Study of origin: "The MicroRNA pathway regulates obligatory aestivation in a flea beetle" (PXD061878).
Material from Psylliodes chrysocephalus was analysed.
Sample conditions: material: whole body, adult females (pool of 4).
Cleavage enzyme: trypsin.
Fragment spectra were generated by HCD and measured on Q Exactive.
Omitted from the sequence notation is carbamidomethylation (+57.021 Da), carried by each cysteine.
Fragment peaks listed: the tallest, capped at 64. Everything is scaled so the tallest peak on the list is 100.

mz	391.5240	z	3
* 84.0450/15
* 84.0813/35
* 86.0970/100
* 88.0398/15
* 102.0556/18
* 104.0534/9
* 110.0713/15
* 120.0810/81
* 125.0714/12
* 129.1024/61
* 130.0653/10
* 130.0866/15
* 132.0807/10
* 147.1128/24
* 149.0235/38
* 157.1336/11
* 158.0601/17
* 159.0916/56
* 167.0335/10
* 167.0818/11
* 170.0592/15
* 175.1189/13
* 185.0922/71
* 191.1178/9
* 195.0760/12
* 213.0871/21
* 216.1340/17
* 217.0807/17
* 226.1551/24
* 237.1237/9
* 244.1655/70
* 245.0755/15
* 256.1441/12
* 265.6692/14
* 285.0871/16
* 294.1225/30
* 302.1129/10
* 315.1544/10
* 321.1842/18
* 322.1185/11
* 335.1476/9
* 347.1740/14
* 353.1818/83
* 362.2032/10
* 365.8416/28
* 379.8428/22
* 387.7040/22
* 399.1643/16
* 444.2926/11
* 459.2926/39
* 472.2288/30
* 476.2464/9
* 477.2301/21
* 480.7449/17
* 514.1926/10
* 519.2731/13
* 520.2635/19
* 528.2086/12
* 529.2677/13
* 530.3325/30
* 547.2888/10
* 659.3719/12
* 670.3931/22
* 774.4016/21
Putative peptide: DPWDEASKPK
Estimated confidence: almost certain, 99%
PTMs: none; Chemical formula: C52H77N13O18; Mass error: -0.7 ppm; Share of listed intensity explained: 54%; From protein: non-specific serine/threonine protein kinase (PSYICH_LOCUS4557, A0A9P0CR31); Species: Psylliodes chrysocephalus; Order not shown by the fragments: S7-K8
Assignments:
| m/z | ion |
|---|---|
| 84.0450 | imm. E-H2O |
| 84.0813 | imm. K-NH3 |
| 88.0398 | a1 |
| 102.0556 | imm. E |
| 129.1024 | y1-H2O |
| 130.0866 | y1-NH3 |
| 147.1128 | y1 |
| 159.0916 | imm. W |
| 185.0922 | a2 |
| 195.0760 | b2-H2O |
| 213.0871 | b2 |
| 226.1551 | y2-H2O |
| 244.1655 | y2 |
| 265.6692 | y5 2+ |
| 321.1842 | y6-H2O 2+ |
| 353.1818 | y9 3+ |
| 387.7040 | y7 2+ |
| 399.1643 | b3 |
| 459.2926 | y4 |
| 472.2288 | y8-NH3 2+ |
| 480.7449 | y8 2+ |
| 514.1926 | b4 |
| 520.2635 | y9-H2O 2+ |
| 528.2086 | PWDE internal |
| 529.2677 | y9 2+ |
| 530.3325 | y5 |
| 659.3719 | y6 |
| 774.4016 | y7 |